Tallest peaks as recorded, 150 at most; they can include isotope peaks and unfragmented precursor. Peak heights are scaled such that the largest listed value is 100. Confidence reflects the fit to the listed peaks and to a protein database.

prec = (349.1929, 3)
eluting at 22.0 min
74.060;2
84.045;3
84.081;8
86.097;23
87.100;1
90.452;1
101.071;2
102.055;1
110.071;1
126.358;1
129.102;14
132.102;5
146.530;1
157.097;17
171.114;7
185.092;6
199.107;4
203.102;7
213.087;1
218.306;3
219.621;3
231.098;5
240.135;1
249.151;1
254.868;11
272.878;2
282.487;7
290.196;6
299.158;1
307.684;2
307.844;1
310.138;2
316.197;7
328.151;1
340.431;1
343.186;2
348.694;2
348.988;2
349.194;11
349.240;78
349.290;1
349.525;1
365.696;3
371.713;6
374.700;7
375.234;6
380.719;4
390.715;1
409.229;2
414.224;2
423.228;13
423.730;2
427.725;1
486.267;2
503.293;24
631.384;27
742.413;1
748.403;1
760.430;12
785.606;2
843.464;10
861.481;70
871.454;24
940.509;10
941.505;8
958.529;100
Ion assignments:
mz,ion
958.529,y8
861.481,y7
631.384,y5
503.293,y4
86.097,L/I immonium
157.097,a2
760.430,y6
349.194,parent³⁺
843.464,y7-H2O
84.081,K-NH3 immonium
316.197,y5²⁺
203.102,int TE-CO
171.114,int PT-CO
375.234,y3
371.713,y6-H2O²⁺
185.092,b2
132.102,y1
231.098,int TE
380.719,y6²⁺
199.107,int PT
84.045,E-H2O immonium
310.138,int PTE-H2O
74.060,T immonium
414.224,b7²⁺
486.267,y4-NH3
307.684,y5-NH3²⁺
343.186,parent-H2O³⁺
101.071,Q immonium
213.087,int TE-H2O
742.413,y6-H2O
349.525,parent³⁺ M+1
102.055,E immonium
328.151,int PTE
87.100,L/I immonium M+1
Candidate: SPTEKQRSL
Match confidence: 0.99
Lower-ranked matches: none
Modified residues: none
Calculated mass: 1044.5564 Da
Share of listed intensity explained: 64%
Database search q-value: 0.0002
Protein: Zinc finger protein 496 (ZNF496, Q96IT1)
Taxon: Homo sapiens
Precursor neutral mass: 1044.557 Da
Order not fixed by the main ion series: none

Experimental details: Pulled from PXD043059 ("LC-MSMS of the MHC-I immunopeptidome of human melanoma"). Organism: Homo sapiens. No enzymatic digestion preceded the measurement of these peptides. The measurements were made on orbitrap.